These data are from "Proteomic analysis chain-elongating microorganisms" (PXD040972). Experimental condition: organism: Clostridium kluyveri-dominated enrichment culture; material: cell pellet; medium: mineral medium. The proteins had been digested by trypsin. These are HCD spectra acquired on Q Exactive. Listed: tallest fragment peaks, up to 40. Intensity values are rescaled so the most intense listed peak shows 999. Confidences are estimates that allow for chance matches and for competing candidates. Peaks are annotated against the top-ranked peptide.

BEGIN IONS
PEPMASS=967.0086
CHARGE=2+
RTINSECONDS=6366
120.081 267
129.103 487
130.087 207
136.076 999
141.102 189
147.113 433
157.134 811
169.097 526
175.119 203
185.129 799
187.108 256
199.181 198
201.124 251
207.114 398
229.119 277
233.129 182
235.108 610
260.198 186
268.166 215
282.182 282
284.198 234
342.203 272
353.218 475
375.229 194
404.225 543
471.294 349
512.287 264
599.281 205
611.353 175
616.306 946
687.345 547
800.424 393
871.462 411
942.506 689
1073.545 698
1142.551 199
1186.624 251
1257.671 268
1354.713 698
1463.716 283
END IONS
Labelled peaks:
y1+ +K: 147.113
y2+ +I: 260.198
y3+ +D: 375.229
y4+ +H: 512.287
y5+ +V: 611.353
y12+: 1463.716
b2+ +AI: 185.129
b3+ +V: 284.198
y1-H2O+: 129.103
y1-NH3+: 130.087
b4-H2O+: 353.218
a2+: 157.134
Imm-F: 120.081
Possible peptides:
1. AIVSVTFDNEFVVHDIK 0.99
PTMs: none; Molecular formula: C89H137N21O27; Share of listed intensity explained: 30%; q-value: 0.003; Measured neutral mass: 1932.003 Da